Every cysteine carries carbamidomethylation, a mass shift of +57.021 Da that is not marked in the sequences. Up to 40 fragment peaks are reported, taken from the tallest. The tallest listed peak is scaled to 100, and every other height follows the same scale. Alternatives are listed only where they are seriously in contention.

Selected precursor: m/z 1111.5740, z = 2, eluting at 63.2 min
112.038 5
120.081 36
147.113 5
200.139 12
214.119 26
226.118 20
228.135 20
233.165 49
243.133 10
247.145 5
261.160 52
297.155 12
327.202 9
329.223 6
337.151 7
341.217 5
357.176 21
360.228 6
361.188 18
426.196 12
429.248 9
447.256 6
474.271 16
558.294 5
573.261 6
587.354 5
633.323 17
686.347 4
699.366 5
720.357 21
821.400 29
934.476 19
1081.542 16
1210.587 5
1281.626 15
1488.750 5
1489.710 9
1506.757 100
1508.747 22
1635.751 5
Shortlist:
  LFVNLEPQAEFLTSGENSVK 99%
Theoretical neutral mass: 2221.1267 Da
Mass error: +3.1 ppm
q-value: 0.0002
Observed mass: 2221.133 Da
Residues the ladder does not order: L1-F2, P7-Q8, G15-E16, N17-V19
Interpreted peaks:
| m/z | ion |
|---|---|
| 120.081 | F immonium |
| 147.113 | y1 |
| 200.139 | internal NL-28 |
| 214.119 | internal VN |
| 226.118 | internal PQ |
| 228.135 | internal NL |
| 233.165 | a2 |
| 243.133 | internal LE |
| 247.145 | internal FV |
| 261.160 | b2 |
| 297.155 | internal PQA |
| 327.202 | internal VNL |
| 357.176 | internal NLE |
| 360.228 | b3 |
| 361.188 | internal FVN |
| 426.196 | internal EPQA |
| 429.248 | y4-18 |
| 447.256 | y4 |
| 474.271 | b4 |
| 558.294 | y5-18 |
| 587.354 | b5 |
| 633.323 | y6 |
| 686.347 | internal PQAEFL |
| 699.366 | b6-17 |
| 720.357 | y7 |
| 821.400 | y8 |
| 934.476 | y9 |
| 1081.542 | y10 |
| 1210.587 | y11 |
| 1281.626 | y12 |
| 1488.750 | y14-18 |
| 1489.710 | y14-17 |
| 1506.757 | y14 |

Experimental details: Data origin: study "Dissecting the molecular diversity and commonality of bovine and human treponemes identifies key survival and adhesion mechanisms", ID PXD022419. Conditions of this sample: organism: Treponema pedis; material: cell pellet. enzyme=trypsin. Run on Q Exactive.